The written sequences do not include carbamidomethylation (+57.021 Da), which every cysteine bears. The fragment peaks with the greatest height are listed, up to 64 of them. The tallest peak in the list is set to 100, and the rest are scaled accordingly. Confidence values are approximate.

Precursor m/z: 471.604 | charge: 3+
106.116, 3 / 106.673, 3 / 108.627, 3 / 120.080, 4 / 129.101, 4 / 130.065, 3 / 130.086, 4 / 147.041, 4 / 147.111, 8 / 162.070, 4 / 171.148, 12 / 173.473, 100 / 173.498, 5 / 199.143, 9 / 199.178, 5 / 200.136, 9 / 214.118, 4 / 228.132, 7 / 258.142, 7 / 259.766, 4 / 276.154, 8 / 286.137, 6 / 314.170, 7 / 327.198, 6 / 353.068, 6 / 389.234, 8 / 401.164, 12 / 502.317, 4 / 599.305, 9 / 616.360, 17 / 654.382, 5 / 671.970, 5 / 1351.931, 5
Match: VVDGIDVVNIIEK (0.99)
Explained intensity: 41%
Bonds covered: 8 of 12
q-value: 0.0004
Protein's organism: Labeo rohita
Observed mass: 1411.790 Da
Fragment annotation: 129.101 is y1-H2O, 130.065 is y2-NH3²⁺, 130.086 is y1-NH3, 147.111 is y1, 171.148 is a2, 199.143 is b2, 258.142 is y2-H2O, 276.154 is y2, 286.137 is internal DGI, 314.170 is b3, 327.198 is internal VNI, 389.234 is y3, 401.164 is internal DGID, 502.317 is y4, 599.305 is b6, 616.360 is y5

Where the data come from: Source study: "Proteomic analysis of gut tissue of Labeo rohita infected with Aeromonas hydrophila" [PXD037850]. The biological source of the sample is Labeo rohita. Conditions of this sample: material: intestine tissue; treatment: vehicle (PBS injection); time: 48 hours post infection. Enzymatic digestion was performed using trypsin. The instrument was Orbitrap Fusion, and the fragmentation method was HCD.